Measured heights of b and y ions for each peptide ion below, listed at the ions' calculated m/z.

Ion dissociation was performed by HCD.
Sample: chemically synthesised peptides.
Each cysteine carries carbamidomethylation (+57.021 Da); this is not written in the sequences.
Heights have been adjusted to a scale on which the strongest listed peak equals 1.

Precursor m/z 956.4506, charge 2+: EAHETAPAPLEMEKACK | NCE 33
307.143;0.26 [y2] 338.146;0.82 [b3] 378.181;0.27 [y3] 467.188;0.55 [b4] 506.276;0.26 [y4] 568.236;0.52 [b5]
635.318;0.07 [y5] 639.273;0.64 [b6] 766.359;0.12 [y6] 803.383;0.04 [b15 2+] 807.363;0.07 [b8] 856.411;0.16 [y15 2+]
895.401;0.16 [y7] 1105.538;0.48 [y9] 1176.575;0.06 [y10] 1273.628;1.00 [y11] 1344.665;0.19 [y12] 1445.713;0.30 [y13]
1574.755;0.05 [y14]

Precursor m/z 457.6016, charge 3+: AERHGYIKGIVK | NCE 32
147.113;0.54 [y1] 201.087;0.02 [b2] 246.181;0.23 [y2] 247.627;0.13 [b4 2+] 272.694;0.03 [y5 2+] 276.138;0.18 [b5 2+]
329.237;0.03 [y6 2+] 357.188;0.17 [b3] 357.670;0.33 [b6 2+] 359.265;0.03 [y3] 414.212;0.10 [b7 2+] 416.287;0.35 [y4]
439.279;0.03 [y8 2+] 478.259;0.16 [b8 2+] 494.247;0.12 [b4] 506.770;1.00 [b9 2+] 544.382;0.35 [y5] 551.268;0.30 [b5]
563.312;0.30 [b10 2+] 585.859;0.04 [y10 2+] 612.846;0.11 [b11 2+] 650.380;0.05 [y11 2+] 657.466;0.13 [y6] 714.332;0.50 [b6]
820.529;0.03 [y7] 827.416;0.35 [b7] 877.551;0.03 [y8] 955.511;0.06 [b8] 1012.532;0.06 [b9]

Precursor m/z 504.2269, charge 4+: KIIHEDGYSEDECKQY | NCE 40
182.081;1.00 [y1] 242.186;0.05 [b2] 299.636;0.03 [y4 2+] 310.140;0.11 [y2] 355.270;0.14 [b3] 368.703;0.11 [b6 2+]
397.214;0.30 [b7 2+] 438.235;0.22 [y3] 478.745;0.22 [b8 2+] 492.329;0.22 [b4] 522.261;0.22 [b9 2+] 586.783;0.03 [b10 2+]
598.265;0.19 [y4] 621.372;0.11 [b5] 644.296;0.08 [b11 2+] 727.308;0.03 [y5] 736.399;0.11 [b6] 793.420;0.24 [b7]
842.335;0.03 [y6] 956.484;0.19 [b8] 1043.516;0.05 [b9]

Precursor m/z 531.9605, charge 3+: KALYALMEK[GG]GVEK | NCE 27
147.113;0.19 [y1] 200.139;0.03 [b2] 274.166;0.01 [b5 2+] 276.155;0.15 [y2] 313.223;0.07 [b3] 330.708;0.02 [b6 2+]
337.695;0.09 [y5 2+] 375.224;0.05 [y3] 396.228;0.01 [b7 2+] 402.217;0.07 [y6 2+] 432.245;0.54 [y4] 467.737;0.35 [y7 2+]
476.287;0.15 [b4] 524.279;0.09 [y8 2+] 547.324;0.78 [b5] 559.797;0.04 [y9 2+] 581.818;0.05 [b9 2+] 610.329;0.01 [b10 2+]
641.329;0.09 [y10 2+] 659.863;0.02 [b11 2+] 660.408;1.00 [b6] 674.383;0.48 [y5] 697.871;0.07 [y11 2+] 724.384;0.05 [b12 2+]
733.390;0.08 [y12 2+] 791.448;0.24 [b7] 803.426;0.73 [y6] 920.491;0.11 [b8] 934.466;0.52 [y7] 1047.550;0.07 [y8]
1118.587;0.05 [y9]

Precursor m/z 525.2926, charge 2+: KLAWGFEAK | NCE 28
147.113;0.12 [y1] 218.150;0.32 [y2] 242.186;0.09 [b2] 313.223;0.06 [b3] 347.193;0.04 [y3] 494.261;0.03 [y4]
499.303;0.04 [b4] 551.282;0.21 [y5] 556.324;0.02 [b5] 703.393;0.04 [b6] 737.362;0.30 [y6] 808.399;1.00 [y7]
832.435;0.23 [b7] 903.472;0.12 [b8] 921.483;0.62 [y8]

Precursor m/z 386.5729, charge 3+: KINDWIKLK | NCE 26
147.113;0.34 [y1] 194.650;0.06 [y3 2+] 242.186;0.35 [b2] 251.192;0.10 [y4 2+] 260.197;0.53 [y2] 329.171;0.04 [b5 2+]
344.231;0.27 [y5 2+] 356.229;0.05 [b3] 388.292;1.00 [y3] 401.745;0.08 [y6 2+] 458.766;0.46 [y7 2+] 471.256;0.46 [b4]
501.376;0.96 [y4] 506.303;0.12 [b8 2+] 515.308;0.72 [y8 2+] 657.336;0.29 [b5] 687.455;0.22 [y5] 770.420;0.22 [b6]
802.482;0.25 [y6] 898.515;0.06 [b7] 916.525;0.31 [y7]

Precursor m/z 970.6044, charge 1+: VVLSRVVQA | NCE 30
199.144;0.49 [b2] 218.114;0.19 [y2] 312.228;0.38 [b3] 399.260;0.13 [b4] 555.361;0.84 [b5] 654.430;0.31 [b6]
659.383;0.16 [y6] 753.498;0.38 [b7] 772.468;0.12 [y7] 881.557;1.00 [b8]

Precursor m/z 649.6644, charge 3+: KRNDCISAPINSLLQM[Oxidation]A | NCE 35
237.090;1.00 [y2] 285.203;0.01 [b2] 337.656;0.06 [b5 2+] 365.149;0.23 [y3] 437.714;0.10 [b7 2+] 473.232;0.27 [b8 2+]
478.233;0.05 [y4] 521.759;0.19 [b9 2+] 578.301;0.27 [b10 2+] 635.322;0.27 [b11 2+] 674.304;0.05 [b5] 678.349;0.05 [y6]
678.838;0.63 [b12 2+] 735.380;0.43 [b13 2+] 787.388;0.10 [b6] 791.922;0.17 [b14 2+] 855.951;0.12 [b15 2+] 874.420;0.08 [b7]
945.457;0.31 [b8] 1155.594;0.05 [b10]

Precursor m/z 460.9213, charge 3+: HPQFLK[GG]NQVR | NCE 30
175.119;0.22 [y1] 235.119;0.26 [b2] 274.187;0.23 [y2] 312.169;0.01 [b5 2+] 363.178;0.15 [b3] 379.717;0.05 [y5 2+]
402.246;0.26 [y3] 433.238;0.04 [b6 2+] 490.259;0.02 [b7 2+] 509.793;0.02 [y7 2+] 510.246;0.38 [b4] 516.289;1.00 [y4]
622.349;0.30 [y9 2+] 623.330;0.28 [b5] 758.427;0.29 [y5] 865.468;0.03 [b6] 871.511;0.04 [y6] 1018.579;0.06 [y7]
1146.638;0.01 [y8]

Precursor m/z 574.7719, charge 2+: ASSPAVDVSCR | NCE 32
159.076;0.04 [b2] 175.119;0.03 [y1] 335.150;0.03 [y2] 343.161;0.02 [b4] 368.176;0.01 [y6 2+] 414.198;0.02 [b5]
422.182;0.18 [y3] 452.221;1.00 [y8 2+] 495.737;0.15 [y9 2+] 521.250;0.27 [y4] 636.277;0.63 [y5] 735.345;0.58 [y6]
806.383;0.33 [y7] 903.435;0.37 [y8] 990.467;0.06 [y9]

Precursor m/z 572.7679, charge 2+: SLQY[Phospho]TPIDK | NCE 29
147.113;0.20 [y1] 201.123;0.56 [b2] 262.140;0.71 [y2] 329.182;0.13 [b3] 375.224;0.04 [y3] 472.277;0.83 [y4]
472.710;0.76 [y7 2+] 529.252;0.21 [y8 2+] 573.324;0.56 [y5] 770.312;0.03 [b6] 816.354;1.00 [y6] 944.412;0.70 [y7]